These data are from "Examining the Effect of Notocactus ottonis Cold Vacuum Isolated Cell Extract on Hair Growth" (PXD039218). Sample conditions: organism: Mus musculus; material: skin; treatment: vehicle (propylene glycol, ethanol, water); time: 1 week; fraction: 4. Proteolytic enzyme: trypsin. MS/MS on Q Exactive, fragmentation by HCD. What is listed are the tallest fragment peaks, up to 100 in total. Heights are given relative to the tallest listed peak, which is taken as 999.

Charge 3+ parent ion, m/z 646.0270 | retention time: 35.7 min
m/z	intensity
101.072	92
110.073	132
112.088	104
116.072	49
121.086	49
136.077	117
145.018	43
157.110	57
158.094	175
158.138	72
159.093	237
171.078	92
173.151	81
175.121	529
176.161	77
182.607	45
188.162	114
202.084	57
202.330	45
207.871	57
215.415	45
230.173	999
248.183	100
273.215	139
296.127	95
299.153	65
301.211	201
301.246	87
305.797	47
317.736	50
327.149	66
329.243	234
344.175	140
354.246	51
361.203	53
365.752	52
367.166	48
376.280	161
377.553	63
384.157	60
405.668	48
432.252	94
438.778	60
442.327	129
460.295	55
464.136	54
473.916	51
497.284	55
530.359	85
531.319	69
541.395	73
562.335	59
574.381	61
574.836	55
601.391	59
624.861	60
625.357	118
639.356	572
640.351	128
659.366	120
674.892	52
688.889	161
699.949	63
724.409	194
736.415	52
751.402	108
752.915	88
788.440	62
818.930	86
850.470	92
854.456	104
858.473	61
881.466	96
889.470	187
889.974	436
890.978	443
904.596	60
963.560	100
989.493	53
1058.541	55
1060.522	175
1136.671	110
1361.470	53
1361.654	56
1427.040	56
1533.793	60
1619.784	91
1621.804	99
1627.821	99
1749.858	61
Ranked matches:
#1 [+229.1629]-AMSK[+229.1629]ANSEVAQWR	very strong
Modified residues: a TMT 6/10/11-plex tag on the N-terminus and a TMT 6/10/11-plex tag on K4 | Intensity explained: 44% | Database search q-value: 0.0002 | Stretches of unproven order: S3-K4
Ion assignments:
| m/z | ion |
|---|---|
| 101.07 | imm. Q |
| 112.09 | imm. R-NH3 |
| 157.11 | y1-H2O |
| 158.09 | y1-NH3 |
| 159.09 | imm. W |
| 175.12 | y1 |
| 230.17 | intact tag |
| 273.22 | a1 |
| 301.21 | b1 |
| 344.18 | y2-NH3 |
| 361.20 | y2 |
| 432.25 | b2 |
| 438.78 | b4 2+ |
| 531.32 | b6 2+ |
| 574.84 | b7 2+ |
| 639.36 | b8 2+ |
| 640.35 | precursor-NH3 3+ |
| 659.37 | y5 |
| 688.89 | b9 2+ |
| 724.41 | b10 2+ |
| 752.92 | y11 2+ |
| 788.44 | b11 2+ |
| 989.49 | y8 |
| 1060.52 | y9 |
Probable second peptide in the scan: [+229.1629]-VIVC[+57.0215]NTK[+229.1629] (2+), giving y1 376.28, b2 442.33, b3 541.40, y4 751.40, y5 850.47, y6 963.56